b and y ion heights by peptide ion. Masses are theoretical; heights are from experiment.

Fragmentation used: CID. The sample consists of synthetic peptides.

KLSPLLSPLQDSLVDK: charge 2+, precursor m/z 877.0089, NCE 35
262.140 : 4 y2,
329.218 : 9 b3,
361.208 : 6 y3,
426.271 : 2 b4,
459.251 : 1 y8^2,
474.292 : 3 y4,
475.308 : 1 b9^2,
507.777 : 1 y9^2,
539.337 : 7 b10^2,
539.355 : 7 b5,
551.293 : 1 y10^2,
561.324 : 32 y5,
596.850 : 1 b11^2,
607.835 : 1 y11^2,
640.366 : 5 b12^2,
652.439 : 35 b6,
664.377 : 1 y12^2,
676.351 : 9 y6,
696.909 : 2 b13^2,
712.903 : 20 y13^2,
739.471 : 27 b7,
746.443 : 3 b14^2,
756.419 : 21 y14^2,
803.956 : 12 b15^2,
804.410 : 12 y7,
812.961 : 5 y15^2,
836.524 : 3 b8,
917.494 : 4 y8,
949.608 : 6 b9,
1014.547 : 80 y9,
1077.667 : 7 b10,
1101.579 : 100 y10,
1192.694 : 38 b11,
1214.663 : 26 y11,
1279.726 : 6 b12,
1327.747 : 6 y12,
1392.810 : 11 b13,
1424.800 : 60 y13,
1491.878 : 20 b14,
1511.832 : 19 y14,
1606.905 : 14 b15,
1624.916 : 6 y15

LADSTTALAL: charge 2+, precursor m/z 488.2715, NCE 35
132.102 : 1 y1,
185.128 : 24 b2,
203.139 : 44 y2,
300.155 : 4 b3,
316.223 : 16 y3,
387.187 : 25 b4,
387.260 : 25 y4,
488.235 : 1 b5,
488.308 : 1 y5,
589.283 : 18 b6,
589.356 : 18 y6,
660.320 : 24 b7,
676.388 : 3 y7,
773.404 : 77 b8,
791.415 : 3 y8,
844.441 : 100 b9,
862.452 : 4 y9

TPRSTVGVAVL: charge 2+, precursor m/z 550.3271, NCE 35
199.108 : 1 b2,
231.170 : 5 y2,
272.148 : 1 b5^2,
302.207 : 4 y3,
350.193 : 1 b7^2,
355.209 : 2 b3,
399.727 : 4 b8^2,
401.276 : 1 y4,
435.246 : 49 b9^2,
442.241 : 1 b4,
451.277 : 1 y9^2,
458.297 : 2 y5,
484.780 : 100 b10^2,
499.803 : 1 y10^2,
543.289 : 1 b5,
557.366 : 1 y6,
642.357 : 4 b6,
658.413 : 1 y7,
699.378 : 1 b7,
745.445 : 1 y8,
798.447 : 16 b8,
869.484 : 26 b9,
901.547 : 1 y9,
968.552 : 2 b10

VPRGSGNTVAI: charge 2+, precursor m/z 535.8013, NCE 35
197.128 : 1 b2,
203.139 : 22 y2,
249.145 : 1 b5^2,
302.207 : 2 y3,
334.677 : 1 b7^2,
353.230 : 2 b3,
385.201 : 19 b8^2,
403.255 : 3 y4,
410.251 : 1 b4,
434.735 : 47 b9^2,
470.254 : 100 b10^2,
486.267 : 5 y10^2,
497.283 : 1 b5,
517.298 : 2 y5,
554.305 : 1 b6,
574.320 : 1 y6,
661.352 : 1 y7,
668.347 : 4 b7,
718.373 : 1 y8,
769.395 : 16 b8,
868.464 : 57 b9,
874.474 : 1 y9,
939.501 : 8 b10,
971.527 : 1 y10

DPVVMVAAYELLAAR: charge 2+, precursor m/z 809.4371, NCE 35
246.156 : 10 y2,
312.155 : 7 b3,
317.193 : 37 y3,
411.224 : 12 b4,
430.277 : 37 y4,
489.274 : 39 y9^2,
538.809 : 3 y10^2,
542.264 : 17 b5,
543.361 : 33 y5,
604.329 : 7 y11^2,
641.333 : 71 b6,
672.404 : 50 y6,
703.397 : 11 y13^2,
712.370 : 41 b7,
751.924 : 5 y14^2,
783.407 : 34 b8,
835.467 : 59 y7,
906.504 : 55 y8,
946.470 : 39 b9,
977.541 : 100 y9,
1075.513 : 17 b10,
1076.610 : 42 y10,
1188.597 : 49 b11,
1207.650 : 59 y11,
1301.681 : 58 b12,
1306.719 : 9 y12,
1372.718 : 35 b13,
1443.755 : 70 b14

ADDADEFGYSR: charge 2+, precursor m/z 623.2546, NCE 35
175.119 : 1 y1,
187.071 : 5 b2,
262.151 : 29 y2,
302.098 : 25 b3,
315.156 : 1 y5^2,
373.135 : 17 b4,
425.214 : 24 y3,
437.190 : 1 y7^2,
482.236 : 100 y4,
488.162 : 26 b5,
530.223 : 20 y9^2,
587.736 : 32 y10^2,
617.205 : 1 b6,
629.304 : 47 y5,
758.347 : 47 y6,
764.273 : 39 b7,
821.295 : 16 b8,
873.374 : 68 y7,
944.411 : 19 y8,
984.358 : 25 b9,
1059.438 : 23 y9,
1071.390 : 5 b10,
1174.465 : 1 y10